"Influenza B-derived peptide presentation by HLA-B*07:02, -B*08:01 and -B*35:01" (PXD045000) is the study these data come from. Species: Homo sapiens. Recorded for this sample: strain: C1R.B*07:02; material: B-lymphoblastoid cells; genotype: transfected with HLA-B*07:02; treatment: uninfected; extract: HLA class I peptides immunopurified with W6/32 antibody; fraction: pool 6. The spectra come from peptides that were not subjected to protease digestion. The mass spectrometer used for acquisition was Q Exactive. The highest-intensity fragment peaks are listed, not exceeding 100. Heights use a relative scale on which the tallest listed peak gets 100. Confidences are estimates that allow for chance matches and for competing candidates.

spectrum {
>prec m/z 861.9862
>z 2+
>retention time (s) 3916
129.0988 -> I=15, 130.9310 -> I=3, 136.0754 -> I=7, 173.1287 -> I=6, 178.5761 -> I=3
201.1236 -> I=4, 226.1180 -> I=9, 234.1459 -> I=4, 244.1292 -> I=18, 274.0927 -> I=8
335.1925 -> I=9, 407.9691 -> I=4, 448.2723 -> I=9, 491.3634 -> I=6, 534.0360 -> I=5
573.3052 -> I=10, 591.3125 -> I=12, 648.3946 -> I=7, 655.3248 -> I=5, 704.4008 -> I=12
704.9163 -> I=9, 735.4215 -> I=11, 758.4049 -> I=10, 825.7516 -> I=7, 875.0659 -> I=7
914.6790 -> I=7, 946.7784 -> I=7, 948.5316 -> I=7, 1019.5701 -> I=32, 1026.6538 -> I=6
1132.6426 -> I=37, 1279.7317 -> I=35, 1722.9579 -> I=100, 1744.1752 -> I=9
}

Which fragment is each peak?
a2 173.1287 | b2 201.1236 | y2 234.1459 | internal DK 244.1292 | y3 335.1925 | y4 448.2723 | b5-H2O 573.3052 | b5 591.3125 | y6 648.3946 | b6 704.4008 | y7 735.4215 | b7-NH3 758.4049 | y9 948.5316 | y10 1019.5701 | y11 1132.6426 | y12 1279.7317 | p 1722.9579

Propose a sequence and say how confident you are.
SLDKFLANVSTVLTSK (99%)

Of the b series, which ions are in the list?
b2, b5 and b6.

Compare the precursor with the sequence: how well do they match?
The expected m/z is 861.9855, making the error +0.9 ppm.

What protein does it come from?
Hemoglobin subunit alpha (HBA, P01966, Bos taurus), residues 125 to 140.

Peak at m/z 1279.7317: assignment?
At m/z 1279.7317 the ion is y12, which denotes the last 12 residues (FLANVSTVLTSK), charge 1+.